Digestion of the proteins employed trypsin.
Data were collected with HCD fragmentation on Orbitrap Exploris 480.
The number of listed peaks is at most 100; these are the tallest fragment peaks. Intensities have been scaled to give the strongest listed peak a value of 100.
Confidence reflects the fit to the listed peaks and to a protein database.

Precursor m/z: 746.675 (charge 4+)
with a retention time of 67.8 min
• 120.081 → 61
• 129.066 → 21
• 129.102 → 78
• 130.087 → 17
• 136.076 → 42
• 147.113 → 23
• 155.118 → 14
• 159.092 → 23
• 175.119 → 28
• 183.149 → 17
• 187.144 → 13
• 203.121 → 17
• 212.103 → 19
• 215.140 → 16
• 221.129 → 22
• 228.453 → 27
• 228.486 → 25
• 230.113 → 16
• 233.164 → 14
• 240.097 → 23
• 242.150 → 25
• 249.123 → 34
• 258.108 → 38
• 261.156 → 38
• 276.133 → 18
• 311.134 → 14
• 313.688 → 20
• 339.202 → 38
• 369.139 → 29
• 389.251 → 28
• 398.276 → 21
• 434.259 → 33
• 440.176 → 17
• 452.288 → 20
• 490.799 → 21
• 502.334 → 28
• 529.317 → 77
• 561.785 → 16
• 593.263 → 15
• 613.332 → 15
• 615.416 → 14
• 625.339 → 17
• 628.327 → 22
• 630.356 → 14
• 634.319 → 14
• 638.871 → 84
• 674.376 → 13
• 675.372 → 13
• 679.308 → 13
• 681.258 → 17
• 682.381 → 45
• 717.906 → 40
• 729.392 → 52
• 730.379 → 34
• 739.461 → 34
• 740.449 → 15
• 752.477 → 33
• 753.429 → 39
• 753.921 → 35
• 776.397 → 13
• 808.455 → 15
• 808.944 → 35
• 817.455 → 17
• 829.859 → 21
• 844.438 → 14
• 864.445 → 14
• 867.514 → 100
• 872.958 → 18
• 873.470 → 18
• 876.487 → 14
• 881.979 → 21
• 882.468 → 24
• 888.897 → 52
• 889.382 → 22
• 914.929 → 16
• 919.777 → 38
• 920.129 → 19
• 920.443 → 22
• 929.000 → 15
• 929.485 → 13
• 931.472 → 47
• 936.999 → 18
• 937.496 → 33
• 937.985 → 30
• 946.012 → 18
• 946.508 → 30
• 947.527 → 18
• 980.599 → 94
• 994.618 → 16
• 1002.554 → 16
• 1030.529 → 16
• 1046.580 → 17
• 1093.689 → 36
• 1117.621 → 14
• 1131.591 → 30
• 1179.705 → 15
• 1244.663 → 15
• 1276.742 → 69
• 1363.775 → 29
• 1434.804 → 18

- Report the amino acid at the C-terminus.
  K (lysine).

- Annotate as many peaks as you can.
  129.102 y1-H2O, 130.087 y1-NH3, 147.113 y1, 212.103 internal PN, 230.113 internal AAS, 240.097 internal QE-H2O, 242.150 internal LQ, 258.108 internal QE, 261.156 y2, 313.688 b6++, 339.202 internal PLQ, 389.251 y3, 398.276 b4, 434.259 b8++, 452.288 internal PLQL, 490.799 b9++, 502.334 y4, 529.317 b5, 615.416 y5, 630.356 y11-NH3++, 638.871 y11++, 682.381 y12++, 717.906 y13++, 739.461 b7, 752.477 y6, 753.429 y14++, 808.455 y15-H2O++, 808.944 y15-NH3++, 817.455 y15++, 867.514 b8, 872.958 y16-H2O++, 873.470 y16-NH3++, 881.979 y16++, 936.999 y17-H2O++, 937.496 y17-NH3++, 946.012 y17++, 946.508 y17++ isotope, 980.599 b9, 994.618 y8, 1002.554 y18++, 1093.689 b10, 1179.705 y10, 1276.742 y11, 1363.775 y12, 1434.804 y13

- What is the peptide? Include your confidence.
  KAVVMPLQLIQEQAASPNAEIHILKNK
Reliability: 99%

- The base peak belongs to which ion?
  The m/z 867.514 peak is b8, meaning the first 8 residues (KAVVMPLQ), charge 1+.

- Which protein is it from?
  Kinesin-like protein KIF22 (KIF22, Q14807), residues 528 to 554.